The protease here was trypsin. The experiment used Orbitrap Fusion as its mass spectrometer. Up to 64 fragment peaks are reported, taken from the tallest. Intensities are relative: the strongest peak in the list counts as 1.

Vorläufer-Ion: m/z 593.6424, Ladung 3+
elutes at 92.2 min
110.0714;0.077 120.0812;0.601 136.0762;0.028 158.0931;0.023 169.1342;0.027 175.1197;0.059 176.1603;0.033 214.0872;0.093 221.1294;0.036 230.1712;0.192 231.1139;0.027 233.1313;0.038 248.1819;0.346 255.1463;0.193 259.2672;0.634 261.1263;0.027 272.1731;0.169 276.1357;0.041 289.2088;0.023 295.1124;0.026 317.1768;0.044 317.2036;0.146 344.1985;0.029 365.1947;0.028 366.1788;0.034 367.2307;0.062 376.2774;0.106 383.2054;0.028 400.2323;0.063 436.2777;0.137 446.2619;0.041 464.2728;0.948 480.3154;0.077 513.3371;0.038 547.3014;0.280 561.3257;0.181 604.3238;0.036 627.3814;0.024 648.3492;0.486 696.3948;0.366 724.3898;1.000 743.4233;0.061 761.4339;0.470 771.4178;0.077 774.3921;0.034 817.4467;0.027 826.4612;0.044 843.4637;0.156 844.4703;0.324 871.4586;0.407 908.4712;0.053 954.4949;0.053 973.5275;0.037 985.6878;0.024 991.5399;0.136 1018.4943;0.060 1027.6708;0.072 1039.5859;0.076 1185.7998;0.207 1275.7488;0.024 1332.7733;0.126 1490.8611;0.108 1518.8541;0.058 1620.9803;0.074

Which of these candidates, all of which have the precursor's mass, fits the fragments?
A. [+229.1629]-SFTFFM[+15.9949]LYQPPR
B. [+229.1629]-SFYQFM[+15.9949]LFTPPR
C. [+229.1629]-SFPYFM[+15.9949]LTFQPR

The answer is C, [+229.1629]-SFPYFM[+15.9949]LTFQPR.

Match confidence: 99%
Ions assigned: [(120.0812, "imm(F)"), (136.0762, "imm(Y)"), (158.0931, "y1-NH3+"), (175.1197, "y1+"), (230.1712, "tag ion"), (233.1313, "internal-PY-CO"), (255.1463, "y2-NH3+"), (261.1263, "internal-PY"), (272.1731, "y2+"), (276.1357, "internal-FQ"), (289.2088, "a1+"), (295.1124, "internal-FM[+15.9949]"), (317.2036, "b1+"), (383.2054, "y3-NH3+"), (400.2323, "y3+"), (436.2777, "a2+"), (446.2619, "b2-H2O+"), (464.2728, "b2+"), (547.3014, "y4+"), (561.3257, "b3+"), (648.3492, "y5+"), (696.3948, "a4+"), (724.3898, "b4+"), (743.4233, "y6-H2O+"), (761.4339, "y6+"), (843.4637, "a5+"), (844.4703, "y7-CH4SO+"), (871.4586, "b5+"), (908.4712, "y7+"), (954.4949, "b6-CH4SO+"), (991.5399, "y8-CH4SO+"), (1018.4943, "b6+")]